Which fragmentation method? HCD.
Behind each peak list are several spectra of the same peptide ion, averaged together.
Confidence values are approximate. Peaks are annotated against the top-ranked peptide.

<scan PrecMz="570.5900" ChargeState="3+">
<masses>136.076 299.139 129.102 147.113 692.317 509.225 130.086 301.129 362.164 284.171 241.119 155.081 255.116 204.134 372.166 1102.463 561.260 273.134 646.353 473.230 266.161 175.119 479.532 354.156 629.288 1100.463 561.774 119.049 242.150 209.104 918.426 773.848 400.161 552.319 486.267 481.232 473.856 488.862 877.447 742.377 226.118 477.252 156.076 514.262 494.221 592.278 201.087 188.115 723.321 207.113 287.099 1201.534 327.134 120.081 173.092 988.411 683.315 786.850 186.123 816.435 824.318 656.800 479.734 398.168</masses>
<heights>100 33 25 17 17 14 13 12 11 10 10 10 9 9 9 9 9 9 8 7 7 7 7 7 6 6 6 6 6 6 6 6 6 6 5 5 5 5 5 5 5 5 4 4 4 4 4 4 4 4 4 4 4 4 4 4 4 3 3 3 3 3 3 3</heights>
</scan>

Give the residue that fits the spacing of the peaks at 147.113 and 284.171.
That is a gap of 137.058, so it matches histidine (H) (residue mass 137.059).

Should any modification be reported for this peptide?
None to report.

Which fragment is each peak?
147.11 y1 +K; 284.17 y2 +H; 816.44 y6; 477.25 y7++ +H; 592.28 y9++ +DD; 656.80 y10++ +E; 692.32 y11++ +A; 773.85 y12++ +Y; 327.13 b2 +YY; 398.17 b3 +A; 129.10 y1-H2O; 130.09 y1-NH3; 266.16 y2-H2O; 683.32 y11-H2O++; 299.14 a2; 173.09 internal-AE-CO; 201.09 internal-AE; 136.08 imm. Y

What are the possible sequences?
* YYAEDDHQQYLHK [0.99]

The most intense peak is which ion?
m/z 136.076 is due to imm. Y, that is, the immonium ion of tyrosine.

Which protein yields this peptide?
Peptide methionine sulfoxide reductase MsrA (msrA, P0A744), residues 181 to 193.